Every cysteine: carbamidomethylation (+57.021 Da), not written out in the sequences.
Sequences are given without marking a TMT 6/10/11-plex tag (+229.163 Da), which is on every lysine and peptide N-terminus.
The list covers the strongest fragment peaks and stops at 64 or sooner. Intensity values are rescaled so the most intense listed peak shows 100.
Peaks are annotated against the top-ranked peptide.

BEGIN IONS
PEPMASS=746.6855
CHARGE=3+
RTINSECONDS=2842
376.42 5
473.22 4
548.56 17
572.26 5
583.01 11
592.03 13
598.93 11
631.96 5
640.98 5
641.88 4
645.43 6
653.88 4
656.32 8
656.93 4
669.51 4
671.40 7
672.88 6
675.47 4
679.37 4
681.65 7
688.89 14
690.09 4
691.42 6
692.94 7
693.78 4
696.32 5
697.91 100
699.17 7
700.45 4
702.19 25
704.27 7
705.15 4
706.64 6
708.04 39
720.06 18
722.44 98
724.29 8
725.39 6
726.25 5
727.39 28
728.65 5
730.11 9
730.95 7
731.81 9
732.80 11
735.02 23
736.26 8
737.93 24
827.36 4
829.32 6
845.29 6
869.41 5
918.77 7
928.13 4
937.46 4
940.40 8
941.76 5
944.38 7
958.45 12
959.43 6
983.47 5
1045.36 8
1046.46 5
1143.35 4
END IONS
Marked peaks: [(548.56, "b8++"), (592.03, "y10-H3PO4++"), (598.93, "b9++"), (640.98, "y10++"), (645.43, "y5+"), (671.40, "b4+"), (731.81, "y12-H2O++"), (829.32, "y7-H3PO4+"), (869.41, "b14-H3PO4++"), (940.40, "b7-H2O+"), (944.38, "y8-H3PO4+"), (958.45, "b7+"), (959.43, "b7+ isotope"), (983.47, "b16-H3PO4++"), (1143.35, "y9+")]
Assignment: DNLVSSIHTDDS(+79.97)LEVER
Conf.: probable, 95%
Modifications: phosphorylation on S12 | Calculated monoisotopic mass: 2237.0416 Da | Mass error: -3.1 ppm | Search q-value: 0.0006 | Protein match: Zinc finger MYM-type protein 4 (ZMYM4, Q5VZL5) | Position in protein: 99-115 | Precursor neutral mass: 2237.035 Da | Order not shown by the fragments: D1-V4, S5-I7, D10-S12, L13-R17

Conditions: The sample was obtained from Homo sapiens. Sample details: strain: HEK293T; material: cells; extract: phosphopeptide enrichment (Fe-NTA); fraction: 6. Proteins were cut into peptides with trypsin. The mass spectrometer used was Orbitrap Fusion Lumos, with CID as the fragmentation method. The fragment scans are low resolution (about ±0.5 m/z).